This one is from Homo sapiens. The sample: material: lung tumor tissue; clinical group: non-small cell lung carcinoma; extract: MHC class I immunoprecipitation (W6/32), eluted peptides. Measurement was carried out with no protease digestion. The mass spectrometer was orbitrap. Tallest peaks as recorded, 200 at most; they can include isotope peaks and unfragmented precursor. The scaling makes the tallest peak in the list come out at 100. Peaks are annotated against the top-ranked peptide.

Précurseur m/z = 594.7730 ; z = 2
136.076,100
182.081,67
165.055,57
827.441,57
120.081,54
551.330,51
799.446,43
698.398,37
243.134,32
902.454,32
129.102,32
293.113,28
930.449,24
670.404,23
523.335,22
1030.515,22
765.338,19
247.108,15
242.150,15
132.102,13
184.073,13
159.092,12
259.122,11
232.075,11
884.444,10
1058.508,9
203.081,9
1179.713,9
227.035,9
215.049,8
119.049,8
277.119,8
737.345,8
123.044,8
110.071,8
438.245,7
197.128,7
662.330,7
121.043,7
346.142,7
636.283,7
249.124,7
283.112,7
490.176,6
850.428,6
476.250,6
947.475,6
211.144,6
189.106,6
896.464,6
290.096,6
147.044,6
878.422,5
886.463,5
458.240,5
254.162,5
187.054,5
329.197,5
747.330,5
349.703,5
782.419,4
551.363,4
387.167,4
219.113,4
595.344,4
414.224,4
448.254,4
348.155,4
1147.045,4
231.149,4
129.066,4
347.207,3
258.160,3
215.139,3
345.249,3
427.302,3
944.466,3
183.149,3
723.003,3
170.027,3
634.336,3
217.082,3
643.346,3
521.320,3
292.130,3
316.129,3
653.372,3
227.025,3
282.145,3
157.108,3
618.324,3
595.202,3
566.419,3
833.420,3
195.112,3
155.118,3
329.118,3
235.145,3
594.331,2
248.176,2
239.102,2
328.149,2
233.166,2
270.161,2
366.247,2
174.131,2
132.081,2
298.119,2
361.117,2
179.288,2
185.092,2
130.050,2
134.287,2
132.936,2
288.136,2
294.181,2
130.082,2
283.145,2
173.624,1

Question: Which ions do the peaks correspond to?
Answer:
| m/z | ion |
|---|---|
| 182.08 | y1 +Y |
| 347.21 | b3 +KFA |
| 476.25 | b4 +E |
| 662.33 | b5 +W |
| 765.34 | b6 +C |
| 878.42 | b7 +L |
| 293.11 | y2-H2O |
| 258.16 | b2-H2O |
| 329.20 | b3-H2O |
| 458.24 | b4-H2O |
| 747.33 | b6-H2O |
| 248.18 | a2 |
| 448.25 | a4 |
| 634.34 | a5 |
| 737.35 | a6 |
| 850.43 | a7 |
| 346.14 | int(CLE) |
| 348.16 | int(FAE) |
| 387.17 | int(AEW) |
| 490.18 | int(AEWC) |
| 120.08 | F immonium |
| 136.08 | Y immonium |
| 159.09 | W immonium |

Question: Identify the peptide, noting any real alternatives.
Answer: KFAEWCLEY
Est. probability: 99%

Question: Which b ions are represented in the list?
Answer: b3, b4, b5, b6 and b7.

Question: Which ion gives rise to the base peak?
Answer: The peak at m/z 136.076 is the ion Y immonium, which here means the immonium ion of tyrosine.

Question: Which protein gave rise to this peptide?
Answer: Glutathione S-transferase LANCL1 (LANCL1, O43813), residues 350 to 358.

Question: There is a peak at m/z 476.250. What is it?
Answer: The ion b4 accounts for m/z 476.250: the first 4 residues (KFAE), charge 1+.